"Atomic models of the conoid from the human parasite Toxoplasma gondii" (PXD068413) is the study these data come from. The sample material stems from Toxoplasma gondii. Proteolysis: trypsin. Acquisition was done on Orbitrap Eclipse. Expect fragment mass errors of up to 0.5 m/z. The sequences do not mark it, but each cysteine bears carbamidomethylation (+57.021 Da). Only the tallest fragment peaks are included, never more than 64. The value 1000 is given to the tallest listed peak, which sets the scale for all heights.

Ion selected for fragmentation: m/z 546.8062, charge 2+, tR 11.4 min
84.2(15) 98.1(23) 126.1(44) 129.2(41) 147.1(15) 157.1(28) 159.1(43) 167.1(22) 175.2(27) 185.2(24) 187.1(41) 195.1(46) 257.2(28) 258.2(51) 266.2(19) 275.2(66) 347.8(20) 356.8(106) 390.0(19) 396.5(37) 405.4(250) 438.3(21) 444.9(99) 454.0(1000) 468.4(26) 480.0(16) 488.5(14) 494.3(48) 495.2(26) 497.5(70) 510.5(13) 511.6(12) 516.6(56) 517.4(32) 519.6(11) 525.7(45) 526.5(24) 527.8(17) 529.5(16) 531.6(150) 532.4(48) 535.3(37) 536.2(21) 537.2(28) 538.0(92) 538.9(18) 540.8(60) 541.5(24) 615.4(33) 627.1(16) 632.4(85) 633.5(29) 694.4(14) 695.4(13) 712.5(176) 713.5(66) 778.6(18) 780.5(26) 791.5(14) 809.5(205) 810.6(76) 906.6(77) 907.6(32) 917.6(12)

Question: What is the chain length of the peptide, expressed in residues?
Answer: 10 residues.

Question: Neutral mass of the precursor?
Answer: 1091.598 Da = 2 × (m/z − 1.00728).

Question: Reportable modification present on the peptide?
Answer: No, there is none to report.

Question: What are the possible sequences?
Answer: VSPPPPKDQK
Confidence in the match: 99%

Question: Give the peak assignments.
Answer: 129.2 = y1-H2O | 147.1 = y1 | 159.1 = a2 | 187.1 = b2 | 257.2 = y2-H2O | 258.2 = y2-NH3 | 275.2 = y2 | 356.8 = y6^2+ | 405.4 = y7^2+ | 444.9 = y8-H2O^2+ | 454.0 = y8^2+ | 497.5 = y9^2+ | 538.0 = p-H2O^2+ | 615.4 = y5 | 712.5 = y6 | 713.5 = y6 isotope | 809.5 = y7 | 810.6 = y7 isotope | 906.6 = y8 | 907.6 = y8 isotope

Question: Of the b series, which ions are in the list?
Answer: b2.

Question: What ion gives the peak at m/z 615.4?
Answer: mz=615.4; ion=y5; description=the last 5 residues (PKDQK), charge 1+